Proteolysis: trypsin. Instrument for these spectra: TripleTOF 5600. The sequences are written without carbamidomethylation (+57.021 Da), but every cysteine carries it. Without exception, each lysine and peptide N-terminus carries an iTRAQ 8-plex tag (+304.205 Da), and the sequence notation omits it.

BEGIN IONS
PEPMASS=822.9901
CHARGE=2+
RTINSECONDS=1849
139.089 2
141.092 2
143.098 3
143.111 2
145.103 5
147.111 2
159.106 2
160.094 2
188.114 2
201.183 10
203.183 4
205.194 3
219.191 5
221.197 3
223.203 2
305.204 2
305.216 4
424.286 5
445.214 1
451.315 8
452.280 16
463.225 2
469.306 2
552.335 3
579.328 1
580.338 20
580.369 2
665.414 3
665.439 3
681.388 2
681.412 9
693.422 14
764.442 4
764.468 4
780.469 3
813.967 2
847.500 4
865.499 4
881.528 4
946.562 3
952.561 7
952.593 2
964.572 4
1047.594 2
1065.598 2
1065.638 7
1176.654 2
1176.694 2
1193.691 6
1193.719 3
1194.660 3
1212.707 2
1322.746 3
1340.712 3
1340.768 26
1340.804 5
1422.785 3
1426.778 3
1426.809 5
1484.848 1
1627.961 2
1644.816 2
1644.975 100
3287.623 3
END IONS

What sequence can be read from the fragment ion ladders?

Precursor at m/z 822.9901 and 2+, hence neutral mass 1643.966 Da.

y series | from C-terminus | start H2O + H+ (19.018):
y1 451.315: +432.297 = K(+304.21)
y2 580.369: +129.054 = E
y3 681.412: +101.043 = T
y4 780.469: +99.057 = V
y5 881.528: +101.059 = T
y6 952.561: +71.033 = A
y8 1193.691: +241.130 = perhaps L/I + Q (order unknown)
From the final y ion to the full peptide (MH+): 451.28 = F with the terminal +304.21

The b-ion series, read from the N-terminus, with a start of 1.007 (one proton):
b1 452.280: +451.273 = F with the terminal +304.21
b2 580.338: +128.058 = Q
b3 693.422: +113.084 = L/I
b4 764.468: +71.046 = A
b5 865.499: +101.031 = T
b6 964.572: +99.073 = V
b7 1065.638: +101.066 = T
From the last b ion up to MH+ less water: 561.32 = perhaps E + K(+304.21) (order unknown)

The spectrum matches FQIATVTEK, whose calculated mass is 1643.971 Da. The ladders do not distinguish L from I.

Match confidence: very strong, 99%
Labelled peaks: y1 = 451.32; y2 = 580.37; y3 = 681.41; y4 = 780.47; y5 = 881.53; y6 = 952.56; y8 = 1193.69; b1 = 452.28; b2 = 580.34; b3 = 693.42; b4 = 764.47; b5 = 865.50; b6 = 964.57; b7 = 1065.64; b8 = 1194.66; y8-NH3 = 1176.69; b5-H2O = 847.50; b6-H2O = 946.56; b7-H2O = 1047.59; b8-H2O = 1176.65; a1 = 424.29; a2 = 552.34; a3 = 665.44; parent = 1644.98